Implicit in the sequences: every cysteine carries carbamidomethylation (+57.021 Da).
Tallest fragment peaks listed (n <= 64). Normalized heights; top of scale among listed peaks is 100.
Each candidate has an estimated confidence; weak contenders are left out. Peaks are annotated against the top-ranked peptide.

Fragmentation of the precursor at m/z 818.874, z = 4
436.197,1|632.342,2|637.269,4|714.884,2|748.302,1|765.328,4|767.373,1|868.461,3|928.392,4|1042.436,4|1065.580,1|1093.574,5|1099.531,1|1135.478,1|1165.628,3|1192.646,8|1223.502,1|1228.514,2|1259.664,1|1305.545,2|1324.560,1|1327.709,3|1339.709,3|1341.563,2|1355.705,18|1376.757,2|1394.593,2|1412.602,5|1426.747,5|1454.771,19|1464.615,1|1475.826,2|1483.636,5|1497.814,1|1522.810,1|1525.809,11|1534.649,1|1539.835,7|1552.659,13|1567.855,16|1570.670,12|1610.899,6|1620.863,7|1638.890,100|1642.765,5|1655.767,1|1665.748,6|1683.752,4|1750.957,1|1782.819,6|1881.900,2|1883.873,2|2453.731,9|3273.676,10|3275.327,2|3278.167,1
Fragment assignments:
  436.197 y3
  637.269 y5
  748.302 y6-NH3
  765.328 y6
  928.392 y7
  1042.436 y8
  1135.478 b11-H2O
  1228.514 y9
  1341.563 b13
  1394.593 b14-H2O
  1412.602 b14
  1483.636 b15
  1552.659 b16-H2O
  1570.670 b16
  1655.767 a17
  1665.748 b17-H2O
  1683.752 b17
  1782.819 b18
  1881.900 b19
First choice: LTAHHCGM[Oxidation]GTASTAASIVVYWNYQNSTCR (fairly high, 90%)
Bond coverage: 13 of 28 | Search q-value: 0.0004 | Protein match: Protease 1 (P15636) | Residues: 258-286 | Taxon: Achromobacter lyticus

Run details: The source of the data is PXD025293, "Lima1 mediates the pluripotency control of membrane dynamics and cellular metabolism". Sample organism: Mus musculus. Protein digestion was performed with trypsin. Run on timsTOF Pro. Peaks come from MaxQuant's processed lists, in which most multiply charged fragments are given as 1+.